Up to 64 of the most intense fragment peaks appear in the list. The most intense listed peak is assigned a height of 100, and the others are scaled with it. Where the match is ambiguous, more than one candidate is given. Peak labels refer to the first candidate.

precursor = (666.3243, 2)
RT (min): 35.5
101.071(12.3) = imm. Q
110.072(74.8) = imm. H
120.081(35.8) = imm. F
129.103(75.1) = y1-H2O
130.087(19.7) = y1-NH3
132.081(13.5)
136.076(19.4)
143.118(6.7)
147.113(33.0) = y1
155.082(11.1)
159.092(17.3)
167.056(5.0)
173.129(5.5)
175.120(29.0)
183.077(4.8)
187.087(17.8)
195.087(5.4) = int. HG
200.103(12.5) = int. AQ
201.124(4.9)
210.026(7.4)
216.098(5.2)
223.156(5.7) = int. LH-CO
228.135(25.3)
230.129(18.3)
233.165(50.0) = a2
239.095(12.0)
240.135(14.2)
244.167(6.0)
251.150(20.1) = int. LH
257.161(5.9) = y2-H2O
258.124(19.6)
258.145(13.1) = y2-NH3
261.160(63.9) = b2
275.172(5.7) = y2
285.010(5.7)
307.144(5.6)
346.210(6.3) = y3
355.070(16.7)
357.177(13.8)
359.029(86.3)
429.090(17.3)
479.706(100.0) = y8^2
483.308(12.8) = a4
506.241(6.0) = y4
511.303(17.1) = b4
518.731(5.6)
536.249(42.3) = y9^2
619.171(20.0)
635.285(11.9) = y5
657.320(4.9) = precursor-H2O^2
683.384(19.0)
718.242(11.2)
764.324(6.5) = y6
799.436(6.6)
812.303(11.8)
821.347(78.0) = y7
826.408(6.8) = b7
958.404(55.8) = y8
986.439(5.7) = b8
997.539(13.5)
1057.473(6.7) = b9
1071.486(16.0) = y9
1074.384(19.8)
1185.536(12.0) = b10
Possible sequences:
1. FLLHGEEC(cam)AQK - very strong
Chemical formula: C58H90N16O18S; Theoretical neutral mass: 1330.6340 Da; Precursor error: +0.1 ppm; Intensity explained: 62%; Bonds covered: 9 of 10; From protein: Armadillo repeat-containing protein 10 (ARMC10, Q8N2F6); Protein's organism: Homo sapiens; Neutral mass: 1330.634 Da

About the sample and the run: The sample was sourced from Homo sapiens. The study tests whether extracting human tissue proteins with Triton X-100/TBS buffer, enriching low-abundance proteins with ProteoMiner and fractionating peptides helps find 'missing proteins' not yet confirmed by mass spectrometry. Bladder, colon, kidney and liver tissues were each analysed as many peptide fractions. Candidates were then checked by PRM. Recorded for this sample: material: bladder tissue; method: LC-MS/MS, Q Exactive HF. Fragmentation used: HCD.